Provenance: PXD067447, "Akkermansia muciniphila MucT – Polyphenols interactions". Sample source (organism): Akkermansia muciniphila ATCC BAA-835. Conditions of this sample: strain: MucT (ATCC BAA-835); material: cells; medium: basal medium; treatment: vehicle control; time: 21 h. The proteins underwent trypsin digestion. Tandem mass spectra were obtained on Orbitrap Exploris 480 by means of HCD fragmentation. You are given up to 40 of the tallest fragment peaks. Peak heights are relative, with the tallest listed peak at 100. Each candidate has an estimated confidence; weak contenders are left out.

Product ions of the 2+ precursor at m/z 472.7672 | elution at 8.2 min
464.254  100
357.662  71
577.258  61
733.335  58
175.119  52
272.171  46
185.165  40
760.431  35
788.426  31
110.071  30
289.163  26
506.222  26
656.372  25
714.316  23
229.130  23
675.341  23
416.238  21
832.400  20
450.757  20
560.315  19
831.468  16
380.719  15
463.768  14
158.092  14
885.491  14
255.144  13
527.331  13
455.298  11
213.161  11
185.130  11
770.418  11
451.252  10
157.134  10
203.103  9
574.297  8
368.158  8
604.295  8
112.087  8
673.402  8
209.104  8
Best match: RITGVEGGR
Confidence: firm
Mods: none | Explained intensity: 32% | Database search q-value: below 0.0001 | Source protein: Uncharacterized protein (Amuc_1102, B2UR43) | Protein positions: 136-144 | Precursor neutral mass: 943.520 Da
Ion assignments:
464.254  100 prec-NH3++
357.662  71 unknown
577.258  61 unknown
733.335  58 unknown
175.119  52 y1
272.171  46 unknown
185.165  40 unknown
760.431  35 unknown
788.426  31 y8
110.071  30 unknown
289.163  26 y3
506.222  26 unknown
656.372  25 b6
714.316  23 unknown
229.130  23 unknown
675.341  23 y7
416.238  21 unknown
832.400  20 unknown
450.757  20 unknown
560.315  19 unknown
831.468  16 unknown
380.719  15 unknown
463.768  14 unknown
158.092  14 y1-NH3
885.491  14 unknown
255.144  13 unknown
527.331  13 b5
455.298  11 unknown
213.161  11 unknown
185.130  11 unknown
770.418  11 b8
451.252  10 unknown
157.134  10 unknown
203.103  9 unknown
574.297  8 y6
368.158  8 unknown
604.295  8 unknown
112.087  8 Imm-R-NH3
673.402  8 unknown
209.104  8 unknown
Likely co-fragmented peptide: LASIQKER (2+, m/z 472.78): 185.130 b2; 560.315 y4; 673.402 y5; 760.431 y6; 831.468 y7